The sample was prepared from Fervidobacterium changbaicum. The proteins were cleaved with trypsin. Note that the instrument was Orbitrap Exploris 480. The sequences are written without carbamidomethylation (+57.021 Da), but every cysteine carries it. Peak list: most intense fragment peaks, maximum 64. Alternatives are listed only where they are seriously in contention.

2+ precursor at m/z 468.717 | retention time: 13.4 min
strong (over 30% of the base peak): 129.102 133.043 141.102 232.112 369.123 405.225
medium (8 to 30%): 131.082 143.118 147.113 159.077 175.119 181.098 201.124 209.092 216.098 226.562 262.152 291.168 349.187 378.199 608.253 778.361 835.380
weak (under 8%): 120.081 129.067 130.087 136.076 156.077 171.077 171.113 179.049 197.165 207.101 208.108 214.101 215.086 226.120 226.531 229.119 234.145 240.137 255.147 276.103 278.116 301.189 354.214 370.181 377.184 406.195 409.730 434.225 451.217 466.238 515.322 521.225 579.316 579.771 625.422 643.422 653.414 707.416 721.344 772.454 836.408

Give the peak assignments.
y1+ at 147.113; y2+ at 234.145; y3+ at 291.168; y4+ at 406.195; y5+ at 521.225; y6+ at 608.253; y7+ at 721.344; y8+ at 778.361; y9+ at 835.380; b2+ at 159.077; b3+ at 216.098; y1-H2O+ at 129.102; y1-NH3+ at 130.087; a2+ at 131.082

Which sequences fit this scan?
TGGLSDDGSK
How sure: 99%

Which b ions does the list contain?
b2 and b3.

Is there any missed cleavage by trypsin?
No missed cleavages.